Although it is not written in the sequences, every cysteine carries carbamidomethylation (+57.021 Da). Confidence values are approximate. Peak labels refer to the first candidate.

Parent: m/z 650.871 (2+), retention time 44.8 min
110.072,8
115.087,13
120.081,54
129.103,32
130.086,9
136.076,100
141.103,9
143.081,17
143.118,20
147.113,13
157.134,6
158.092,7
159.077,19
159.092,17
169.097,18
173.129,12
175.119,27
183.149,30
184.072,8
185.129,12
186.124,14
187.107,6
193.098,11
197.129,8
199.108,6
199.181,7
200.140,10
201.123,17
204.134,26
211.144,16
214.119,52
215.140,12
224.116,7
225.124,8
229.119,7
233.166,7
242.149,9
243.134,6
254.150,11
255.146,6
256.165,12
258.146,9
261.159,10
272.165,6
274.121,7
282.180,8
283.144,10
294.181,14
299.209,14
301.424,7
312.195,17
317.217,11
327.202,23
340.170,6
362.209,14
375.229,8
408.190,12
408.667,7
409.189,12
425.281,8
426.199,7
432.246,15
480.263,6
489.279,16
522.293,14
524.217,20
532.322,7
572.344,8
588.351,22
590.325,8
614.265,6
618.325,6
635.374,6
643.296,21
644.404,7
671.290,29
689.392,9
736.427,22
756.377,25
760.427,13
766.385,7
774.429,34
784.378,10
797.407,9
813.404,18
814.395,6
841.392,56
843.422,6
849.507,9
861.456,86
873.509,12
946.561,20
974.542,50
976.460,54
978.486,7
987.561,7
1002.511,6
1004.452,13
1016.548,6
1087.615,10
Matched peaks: y1 175.119, y4 489.279, y5 588.351, y6 774.429, y7 861.456, y8 974.542, b2 143.081, b3 214.119, b4 327.202, y1-NH3 158.092, a2 115.087, a3 186.124, a4 299.209, internal AAL 256.165, immonium W 159.092
Rank 1: AAALLSWVNSLR
Conf.: 0.99
PTMs: none; Elemental formula: C59H97N17O16; Monoisotopic mass: 1299.7299 Da; Share of listed intensity explained: 25%; Bonds covered: 8 of 11; Protein match: Nuclear mitotic apparatus protein 1 (NUMA1, A0A9L0S6T0); Location: 8-19; Species: Equus caballus; Residues whose order the peaks leave open: N9-L11

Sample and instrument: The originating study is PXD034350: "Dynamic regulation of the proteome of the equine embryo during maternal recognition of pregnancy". The analysed material came from Equus caballus. The sample: material: embryo (conceptus). Proteolytic enzyme: trypsin. Data were collected with HCD fragmentation on Q Exactive HF.